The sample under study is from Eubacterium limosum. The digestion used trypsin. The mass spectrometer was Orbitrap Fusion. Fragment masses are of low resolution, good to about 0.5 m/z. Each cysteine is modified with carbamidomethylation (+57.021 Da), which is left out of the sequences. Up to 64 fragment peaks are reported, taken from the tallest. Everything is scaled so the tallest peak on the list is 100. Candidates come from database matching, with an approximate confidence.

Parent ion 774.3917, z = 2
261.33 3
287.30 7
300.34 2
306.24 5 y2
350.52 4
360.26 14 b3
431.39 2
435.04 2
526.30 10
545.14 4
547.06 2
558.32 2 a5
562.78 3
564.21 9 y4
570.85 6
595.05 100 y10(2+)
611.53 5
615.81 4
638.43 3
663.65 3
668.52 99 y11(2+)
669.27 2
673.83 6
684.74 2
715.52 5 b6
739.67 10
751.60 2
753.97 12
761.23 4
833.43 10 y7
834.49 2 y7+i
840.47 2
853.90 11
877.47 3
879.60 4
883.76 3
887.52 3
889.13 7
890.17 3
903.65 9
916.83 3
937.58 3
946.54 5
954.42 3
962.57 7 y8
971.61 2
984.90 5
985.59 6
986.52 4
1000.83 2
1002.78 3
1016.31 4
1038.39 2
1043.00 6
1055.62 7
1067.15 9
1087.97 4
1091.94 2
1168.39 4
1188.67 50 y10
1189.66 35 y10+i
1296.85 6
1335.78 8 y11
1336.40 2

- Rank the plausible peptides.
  {"VLFPEEGLVEEMR": 0.99}